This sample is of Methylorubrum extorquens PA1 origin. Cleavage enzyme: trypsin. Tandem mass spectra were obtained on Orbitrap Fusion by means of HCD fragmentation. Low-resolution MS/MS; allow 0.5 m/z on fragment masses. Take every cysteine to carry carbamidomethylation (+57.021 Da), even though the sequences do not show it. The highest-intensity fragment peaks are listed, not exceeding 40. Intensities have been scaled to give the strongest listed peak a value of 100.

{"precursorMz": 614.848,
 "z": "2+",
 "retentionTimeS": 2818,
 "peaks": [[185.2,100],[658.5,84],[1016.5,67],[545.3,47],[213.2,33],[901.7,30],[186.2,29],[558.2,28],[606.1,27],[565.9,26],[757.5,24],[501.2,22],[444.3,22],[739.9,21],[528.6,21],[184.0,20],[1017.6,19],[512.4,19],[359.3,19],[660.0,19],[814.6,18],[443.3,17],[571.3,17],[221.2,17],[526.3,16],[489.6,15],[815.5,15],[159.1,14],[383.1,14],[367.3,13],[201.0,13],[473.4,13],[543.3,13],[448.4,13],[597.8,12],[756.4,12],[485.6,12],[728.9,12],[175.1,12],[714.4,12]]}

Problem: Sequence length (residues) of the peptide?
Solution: Its length is 12 residues.

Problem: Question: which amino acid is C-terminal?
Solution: R, that is, arginine.

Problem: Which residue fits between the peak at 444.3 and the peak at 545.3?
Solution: Between the peaks lies a gap of 101.0, matching threonine (T), for which the residue mass is 101.0.

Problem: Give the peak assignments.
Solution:
- 175.1: y1+
- 185.2: a2+
- 213.2: b2+
- 444.3: y4+
- 545.3: y5+
- 571.3: b6+
- 606.1: precursor-H2O++
- 658.5: y6+
- 757.5: y7+
- 814.6: y8+
- 901.7: y9+
- 1016.5: y10+
- 1017.6: y10+ isotope

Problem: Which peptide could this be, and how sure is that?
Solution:
#1 LVDSGVLTPATR | 99%

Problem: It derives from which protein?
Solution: Putative lytic murein transglycosylase (TK0001_5122, A0A2N9AWJ9), residues 170 to 181 (other genes whose proteins hold it: 2).

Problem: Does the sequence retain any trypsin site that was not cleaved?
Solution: Missed sites: 0.